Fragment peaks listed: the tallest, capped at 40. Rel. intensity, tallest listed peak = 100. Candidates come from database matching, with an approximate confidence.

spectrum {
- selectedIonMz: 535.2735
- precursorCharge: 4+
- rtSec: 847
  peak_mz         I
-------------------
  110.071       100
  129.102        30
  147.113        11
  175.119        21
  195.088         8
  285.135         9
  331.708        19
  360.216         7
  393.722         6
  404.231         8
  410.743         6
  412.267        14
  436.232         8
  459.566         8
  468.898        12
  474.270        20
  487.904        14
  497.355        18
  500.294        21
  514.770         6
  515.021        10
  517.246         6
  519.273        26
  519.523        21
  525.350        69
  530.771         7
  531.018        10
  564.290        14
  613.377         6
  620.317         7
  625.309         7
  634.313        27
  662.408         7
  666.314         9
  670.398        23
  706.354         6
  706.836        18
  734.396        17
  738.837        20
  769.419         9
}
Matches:
  RALALHGTC[+57.0215]TGEHGIGM[+15.9949]GKR (prob. 99%)
Theoretical neutral mass: 2137.0633 Da
Mass error: +0.7 ppm
Matched intensity: 79%
Cleavages seen: 10 of 19
Order taken from the database: R1-A4, C9-E12, G16-K19
Fragment matches: y1 (175.119), y5 (564.290), y7 (734.396), y8++ (436.232), y14++ (738.837), b4 (412.267), b5 (525.350), b6 (662.408), b6++ (331.708), b7++ (360.216), b8++ (410.743), b12++ (634.313), b13+++ (468.898), b14+++ (487.904), y5-CH4SO (500.294), y6-CH4SO (613.377), y7-CH4SO (670.398), y8-CH4SO++ (404.231), y14-CH4SO++ (706.836), b12-H2O++ (625.309), a5 (497.355), parent-CH4SO++++ (519.273), parent-H2O++++ (530.771), parent-NH3++++ (531.018), int. HG (195.088), immonium H (110.071), parent-CH4SO++++ isotope (519.523)

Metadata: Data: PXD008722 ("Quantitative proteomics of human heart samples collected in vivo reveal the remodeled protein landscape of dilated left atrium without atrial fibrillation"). Taxon: Homo sapiens. Peptides were generated by digestion with trypsin. Instrument used: Q Exactive. Fragmentation used: HCD.